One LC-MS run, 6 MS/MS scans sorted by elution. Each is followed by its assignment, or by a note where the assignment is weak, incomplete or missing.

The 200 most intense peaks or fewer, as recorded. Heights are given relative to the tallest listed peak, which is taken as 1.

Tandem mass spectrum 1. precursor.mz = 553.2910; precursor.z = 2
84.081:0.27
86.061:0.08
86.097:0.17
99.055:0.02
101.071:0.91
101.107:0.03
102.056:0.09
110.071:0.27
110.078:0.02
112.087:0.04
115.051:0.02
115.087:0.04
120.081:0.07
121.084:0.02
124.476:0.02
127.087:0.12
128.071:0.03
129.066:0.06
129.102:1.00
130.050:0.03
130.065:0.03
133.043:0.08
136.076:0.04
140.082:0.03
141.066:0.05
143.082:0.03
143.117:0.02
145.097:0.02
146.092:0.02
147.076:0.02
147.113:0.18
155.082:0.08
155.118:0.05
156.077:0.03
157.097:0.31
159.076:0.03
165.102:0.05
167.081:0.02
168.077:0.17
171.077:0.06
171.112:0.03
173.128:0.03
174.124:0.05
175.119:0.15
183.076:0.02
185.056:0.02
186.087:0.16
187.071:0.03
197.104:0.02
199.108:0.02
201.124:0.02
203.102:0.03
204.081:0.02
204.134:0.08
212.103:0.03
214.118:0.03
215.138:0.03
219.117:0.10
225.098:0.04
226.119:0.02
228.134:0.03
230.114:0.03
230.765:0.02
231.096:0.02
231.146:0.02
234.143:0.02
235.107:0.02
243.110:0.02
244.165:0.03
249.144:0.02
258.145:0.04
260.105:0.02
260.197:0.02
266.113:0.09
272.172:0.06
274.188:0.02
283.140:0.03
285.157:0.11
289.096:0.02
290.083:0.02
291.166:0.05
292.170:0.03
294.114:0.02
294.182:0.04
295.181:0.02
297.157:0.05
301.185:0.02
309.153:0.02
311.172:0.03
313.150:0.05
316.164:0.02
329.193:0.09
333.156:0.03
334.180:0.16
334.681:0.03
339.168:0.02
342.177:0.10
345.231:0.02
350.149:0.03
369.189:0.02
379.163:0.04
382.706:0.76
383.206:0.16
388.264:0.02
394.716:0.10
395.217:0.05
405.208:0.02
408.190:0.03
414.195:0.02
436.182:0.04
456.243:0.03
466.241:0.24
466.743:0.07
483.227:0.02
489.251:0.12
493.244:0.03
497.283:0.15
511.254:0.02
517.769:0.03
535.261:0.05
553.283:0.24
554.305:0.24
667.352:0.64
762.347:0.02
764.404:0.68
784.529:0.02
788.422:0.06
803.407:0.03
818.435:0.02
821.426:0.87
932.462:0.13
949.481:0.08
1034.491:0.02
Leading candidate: unknown
Measured neutral mass: 1104.567 Da

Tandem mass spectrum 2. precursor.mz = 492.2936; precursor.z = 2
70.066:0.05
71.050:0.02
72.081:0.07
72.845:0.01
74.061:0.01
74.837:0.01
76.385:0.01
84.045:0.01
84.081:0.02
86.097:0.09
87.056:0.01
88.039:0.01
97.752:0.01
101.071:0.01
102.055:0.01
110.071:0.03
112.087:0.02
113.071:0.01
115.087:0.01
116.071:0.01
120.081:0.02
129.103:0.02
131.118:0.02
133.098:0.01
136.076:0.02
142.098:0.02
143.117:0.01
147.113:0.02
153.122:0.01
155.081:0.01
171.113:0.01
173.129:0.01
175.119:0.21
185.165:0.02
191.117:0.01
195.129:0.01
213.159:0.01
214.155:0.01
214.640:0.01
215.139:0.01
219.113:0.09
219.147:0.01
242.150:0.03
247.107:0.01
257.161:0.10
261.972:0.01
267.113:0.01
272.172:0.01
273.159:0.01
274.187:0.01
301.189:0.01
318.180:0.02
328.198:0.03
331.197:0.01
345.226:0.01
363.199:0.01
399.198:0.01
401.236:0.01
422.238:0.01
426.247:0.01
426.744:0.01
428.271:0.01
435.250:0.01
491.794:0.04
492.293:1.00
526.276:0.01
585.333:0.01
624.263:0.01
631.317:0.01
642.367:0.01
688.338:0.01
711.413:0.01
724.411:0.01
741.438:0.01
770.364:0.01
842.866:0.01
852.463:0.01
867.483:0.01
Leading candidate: unknown
Measured neutral mass: 982.573 Da

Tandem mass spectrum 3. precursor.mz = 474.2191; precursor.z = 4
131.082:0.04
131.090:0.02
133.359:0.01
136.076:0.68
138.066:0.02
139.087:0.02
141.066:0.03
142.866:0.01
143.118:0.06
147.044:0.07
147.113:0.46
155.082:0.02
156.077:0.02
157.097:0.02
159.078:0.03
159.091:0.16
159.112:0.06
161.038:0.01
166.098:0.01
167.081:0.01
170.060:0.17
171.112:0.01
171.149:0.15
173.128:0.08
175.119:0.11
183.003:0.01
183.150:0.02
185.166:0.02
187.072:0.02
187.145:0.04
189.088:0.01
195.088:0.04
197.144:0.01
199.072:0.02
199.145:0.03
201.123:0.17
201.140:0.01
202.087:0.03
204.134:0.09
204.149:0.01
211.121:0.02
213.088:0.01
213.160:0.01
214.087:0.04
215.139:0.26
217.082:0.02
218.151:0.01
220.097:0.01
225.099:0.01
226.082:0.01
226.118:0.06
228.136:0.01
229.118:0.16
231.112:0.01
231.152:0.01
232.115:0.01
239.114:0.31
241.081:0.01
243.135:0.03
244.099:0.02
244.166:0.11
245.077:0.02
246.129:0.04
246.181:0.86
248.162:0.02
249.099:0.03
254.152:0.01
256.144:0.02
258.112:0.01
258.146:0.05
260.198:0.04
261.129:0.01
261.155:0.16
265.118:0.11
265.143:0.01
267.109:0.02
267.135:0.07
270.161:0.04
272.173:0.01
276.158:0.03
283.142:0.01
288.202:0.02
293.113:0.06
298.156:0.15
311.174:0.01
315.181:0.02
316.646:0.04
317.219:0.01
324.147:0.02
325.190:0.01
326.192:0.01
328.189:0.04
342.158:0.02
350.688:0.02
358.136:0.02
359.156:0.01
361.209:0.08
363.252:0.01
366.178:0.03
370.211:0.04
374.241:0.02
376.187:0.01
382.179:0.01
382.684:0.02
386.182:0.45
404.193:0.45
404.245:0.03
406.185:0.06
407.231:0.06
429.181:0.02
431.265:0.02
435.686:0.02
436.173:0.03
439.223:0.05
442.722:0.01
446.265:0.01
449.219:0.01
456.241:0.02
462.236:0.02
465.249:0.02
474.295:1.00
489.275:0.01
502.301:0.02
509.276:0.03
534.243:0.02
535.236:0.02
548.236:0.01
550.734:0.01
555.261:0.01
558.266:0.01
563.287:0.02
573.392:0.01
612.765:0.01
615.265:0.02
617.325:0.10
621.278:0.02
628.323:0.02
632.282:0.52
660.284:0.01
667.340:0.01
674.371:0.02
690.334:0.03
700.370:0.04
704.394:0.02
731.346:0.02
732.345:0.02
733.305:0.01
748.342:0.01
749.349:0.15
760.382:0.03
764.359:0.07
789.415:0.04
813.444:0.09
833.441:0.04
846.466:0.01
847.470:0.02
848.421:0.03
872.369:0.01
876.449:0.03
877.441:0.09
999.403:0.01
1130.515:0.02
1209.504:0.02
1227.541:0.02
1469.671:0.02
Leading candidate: unknown
Measured neutral mass: 1892.847 Da

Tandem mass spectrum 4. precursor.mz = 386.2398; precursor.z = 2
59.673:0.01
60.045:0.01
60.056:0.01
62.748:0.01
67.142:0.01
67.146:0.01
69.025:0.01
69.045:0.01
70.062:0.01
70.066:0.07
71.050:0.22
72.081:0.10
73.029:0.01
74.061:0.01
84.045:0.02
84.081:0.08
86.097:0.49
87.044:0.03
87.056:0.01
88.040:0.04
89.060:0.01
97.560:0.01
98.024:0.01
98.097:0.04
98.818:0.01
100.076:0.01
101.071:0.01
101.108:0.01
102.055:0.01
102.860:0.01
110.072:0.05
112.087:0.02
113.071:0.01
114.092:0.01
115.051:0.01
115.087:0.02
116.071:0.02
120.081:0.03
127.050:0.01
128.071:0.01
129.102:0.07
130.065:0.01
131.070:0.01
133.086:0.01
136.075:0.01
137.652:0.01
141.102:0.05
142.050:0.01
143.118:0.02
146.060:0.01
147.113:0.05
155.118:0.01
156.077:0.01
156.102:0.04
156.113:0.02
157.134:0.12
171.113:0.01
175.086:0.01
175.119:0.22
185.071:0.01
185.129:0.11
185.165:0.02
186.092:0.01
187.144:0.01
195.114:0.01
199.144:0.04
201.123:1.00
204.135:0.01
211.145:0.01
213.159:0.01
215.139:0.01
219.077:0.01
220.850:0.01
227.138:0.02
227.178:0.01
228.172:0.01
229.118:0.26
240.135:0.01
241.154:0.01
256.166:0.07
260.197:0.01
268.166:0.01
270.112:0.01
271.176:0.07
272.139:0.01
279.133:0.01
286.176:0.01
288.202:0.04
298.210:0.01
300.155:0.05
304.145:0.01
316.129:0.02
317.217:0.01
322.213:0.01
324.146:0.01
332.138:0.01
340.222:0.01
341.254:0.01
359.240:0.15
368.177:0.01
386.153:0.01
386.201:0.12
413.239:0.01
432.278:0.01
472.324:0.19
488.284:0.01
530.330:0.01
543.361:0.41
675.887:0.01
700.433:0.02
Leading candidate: DLALAIR
Conf.: likely, 70%
Measured neutral mass: 770.465 Da
Identified fragments: 86.097 (Imm-L/I), 88.040 (a1), 112.087 (Imm-R-NH3), 157.134 (internal-LA-CO), 175.119 (y1), 185.129 (internal-LA), 201.123 (a2), 229.118 (b2), 256.166 (internal-ALA), 271.176 (y2-NH3), 288.202 (y2), 298.210 (internal-LAL), 300.155 (b3), 359.240 (y3), 413.239 (b4), 472.324 (y4), 543.361 (y5)

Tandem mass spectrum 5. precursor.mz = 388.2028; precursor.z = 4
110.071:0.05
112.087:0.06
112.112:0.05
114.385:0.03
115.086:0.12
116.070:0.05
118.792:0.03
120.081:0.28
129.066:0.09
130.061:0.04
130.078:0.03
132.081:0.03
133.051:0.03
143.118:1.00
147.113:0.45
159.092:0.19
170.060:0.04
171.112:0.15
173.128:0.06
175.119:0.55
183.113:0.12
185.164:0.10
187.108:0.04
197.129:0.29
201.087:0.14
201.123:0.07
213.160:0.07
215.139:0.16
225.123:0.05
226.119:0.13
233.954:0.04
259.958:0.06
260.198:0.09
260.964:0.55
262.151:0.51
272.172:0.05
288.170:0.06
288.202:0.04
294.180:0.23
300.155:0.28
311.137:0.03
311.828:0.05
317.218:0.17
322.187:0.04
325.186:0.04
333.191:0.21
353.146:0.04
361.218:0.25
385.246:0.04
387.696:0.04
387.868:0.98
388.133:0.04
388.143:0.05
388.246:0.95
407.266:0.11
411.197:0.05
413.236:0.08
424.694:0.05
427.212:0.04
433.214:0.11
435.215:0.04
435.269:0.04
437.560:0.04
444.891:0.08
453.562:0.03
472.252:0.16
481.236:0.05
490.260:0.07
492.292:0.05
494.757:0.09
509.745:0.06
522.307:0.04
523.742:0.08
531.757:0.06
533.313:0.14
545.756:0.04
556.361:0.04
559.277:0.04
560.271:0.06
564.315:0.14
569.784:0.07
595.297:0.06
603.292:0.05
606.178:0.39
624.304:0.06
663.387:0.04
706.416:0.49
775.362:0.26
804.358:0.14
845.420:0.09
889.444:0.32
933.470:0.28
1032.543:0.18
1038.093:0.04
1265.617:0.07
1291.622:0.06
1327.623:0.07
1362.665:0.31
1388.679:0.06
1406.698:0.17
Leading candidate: no peptide assigned
Measured neutral mass: 1548.782 Da

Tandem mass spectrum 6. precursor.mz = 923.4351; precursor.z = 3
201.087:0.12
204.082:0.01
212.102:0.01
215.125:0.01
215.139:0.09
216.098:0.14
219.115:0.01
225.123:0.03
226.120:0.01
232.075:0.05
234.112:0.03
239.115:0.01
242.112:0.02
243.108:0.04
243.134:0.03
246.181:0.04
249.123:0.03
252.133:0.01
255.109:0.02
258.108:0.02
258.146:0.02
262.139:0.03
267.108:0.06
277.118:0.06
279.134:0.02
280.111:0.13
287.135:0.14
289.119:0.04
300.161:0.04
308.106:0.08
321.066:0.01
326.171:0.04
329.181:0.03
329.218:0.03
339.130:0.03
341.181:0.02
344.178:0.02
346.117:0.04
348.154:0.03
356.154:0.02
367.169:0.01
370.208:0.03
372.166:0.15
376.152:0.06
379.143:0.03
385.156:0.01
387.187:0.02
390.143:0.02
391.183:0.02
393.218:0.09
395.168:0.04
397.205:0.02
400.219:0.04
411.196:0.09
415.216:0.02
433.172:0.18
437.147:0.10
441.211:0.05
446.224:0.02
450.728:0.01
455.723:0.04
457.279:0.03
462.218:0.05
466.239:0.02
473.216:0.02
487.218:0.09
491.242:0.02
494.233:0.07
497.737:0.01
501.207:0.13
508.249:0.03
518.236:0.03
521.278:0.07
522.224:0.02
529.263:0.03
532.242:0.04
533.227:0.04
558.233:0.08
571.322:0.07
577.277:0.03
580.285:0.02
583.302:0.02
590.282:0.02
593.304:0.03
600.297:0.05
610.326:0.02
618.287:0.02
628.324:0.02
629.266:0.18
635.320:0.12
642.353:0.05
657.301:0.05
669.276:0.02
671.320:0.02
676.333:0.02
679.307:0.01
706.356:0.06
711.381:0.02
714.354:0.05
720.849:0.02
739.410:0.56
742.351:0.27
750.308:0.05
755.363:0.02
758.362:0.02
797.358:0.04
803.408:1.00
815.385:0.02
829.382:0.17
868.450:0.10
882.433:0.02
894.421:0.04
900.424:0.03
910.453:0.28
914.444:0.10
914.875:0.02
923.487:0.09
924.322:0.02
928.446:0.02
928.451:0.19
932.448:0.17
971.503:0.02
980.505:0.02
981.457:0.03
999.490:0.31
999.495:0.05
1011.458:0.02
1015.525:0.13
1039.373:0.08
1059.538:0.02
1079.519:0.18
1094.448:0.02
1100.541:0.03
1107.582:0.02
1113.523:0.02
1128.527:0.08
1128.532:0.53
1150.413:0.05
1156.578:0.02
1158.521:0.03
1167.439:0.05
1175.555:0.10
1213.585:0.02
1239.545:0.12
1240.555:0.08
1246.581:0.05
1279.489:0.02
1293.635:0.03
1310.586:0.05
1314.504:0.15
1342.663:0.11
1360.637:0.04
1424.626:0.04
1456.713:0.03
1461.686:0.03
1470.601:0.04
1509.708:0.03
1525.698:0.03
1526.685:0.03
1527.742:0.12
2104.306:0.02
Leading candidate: no reliable match
Measured neutral mass: 2767.283 Da

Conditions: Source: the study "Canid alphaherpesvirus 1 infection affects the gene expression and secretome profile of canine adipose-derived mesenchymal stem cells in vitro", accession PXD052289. The sample originates from Canis lupus familiaris. The study asks how infection with canid alphaherpesvirus 1 changes canine adipose-derived mesenchymal stem cells. Cells from six donor dogs were left uninfected or infected, and the proteins they secreted into serum-free medium over 48 hours were profiled by label-free LC-MS/MS. Experimental condition: material: secretome (conditioned medium) of adipose-derived mesenchymal stem cells; medium: DMEM low glucose. Proteolysis was carried out with trypsin. Recorded on Q Exactive Plus.